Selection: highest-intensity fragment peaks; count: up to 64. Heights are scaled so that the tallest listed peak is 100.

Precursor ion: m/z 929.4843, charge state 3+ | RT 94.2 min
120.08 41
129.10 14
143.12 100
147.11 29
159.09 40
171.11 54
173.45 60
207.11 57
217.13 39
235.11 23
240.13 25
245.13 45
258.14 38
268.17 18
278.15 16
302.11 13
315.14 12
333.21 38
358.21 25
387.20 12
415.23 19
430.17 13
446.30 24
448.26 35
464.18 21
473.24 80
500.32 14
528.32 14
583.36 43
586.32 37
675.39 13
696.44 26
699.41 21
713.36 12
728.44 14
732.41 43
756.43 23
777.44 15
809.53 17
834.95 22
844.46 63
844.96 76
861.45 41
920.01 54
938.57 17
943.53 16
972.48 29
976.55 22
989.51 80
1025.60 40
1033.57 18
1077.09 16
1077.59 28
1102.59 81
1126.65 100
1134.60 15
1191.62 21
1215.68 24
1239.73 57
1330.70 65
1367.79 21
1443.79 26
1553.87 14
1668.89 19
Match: GISFNDSNLGIDWQITSELLHLSVK
P(correct): 0.99
Precursor error: +0.9 ppm
Backbone bonds with an ion: 21 of 24
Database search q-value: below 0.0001
From protein: dTDP-4-dehydrorhamnose 3,5-epimerase (rfbC, A0AA86AN44)
Position in protein: 145-169
Organism: Sulfurospirillum multivorans
Observed mass: 2785.431 Da
Order not shown by the fragments: G1-I2, G10-I11, S23-V24
Explained peaks: 1126.65 y10; 143.12 a2; 207.11 int(SF-28); 1239.73 y11; 171.11 b2; 920.01 y16(2+); 583.36 y5; 120.08 imm F; 159.09 imm W; 1025.60 y9; 258.14 b3; 333.21 y3; 147.11 y1; 1077.59 y19(2+)+i; 696.44 y6; 240.13 b3-18; 446.30 y4; 235.11 int(SF); 834.95 y14(2+); 976.55 y17(2+); 1191.62 y21(2+); 464.18 int(SFND); 1367.79 y12; 1668.89 y14; 1033.57 y18(2+); 938.57 y8; 809.53 y7; 1077.09 y19(2+); 777.44 y13(2+); 1134.60 y20(2+); 1553.87 y13; 129.10 y1-18; 302.11 int(DW); 675.39 y12-18(2+); 430.17 int(DWQ); 315.14 int(WQ); 387.20 b4-18

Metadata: Species in the dataset: Sulfurospirillum multivorans and Sulfurospirillum cavolei NBRC 109482. Sample conditions: material: cells; extract: crude extract, short SDS gel cleanup. The proteins were cleaved with trypsin. Instrument and fragmentation method: Orbitrap Fusion, HCD.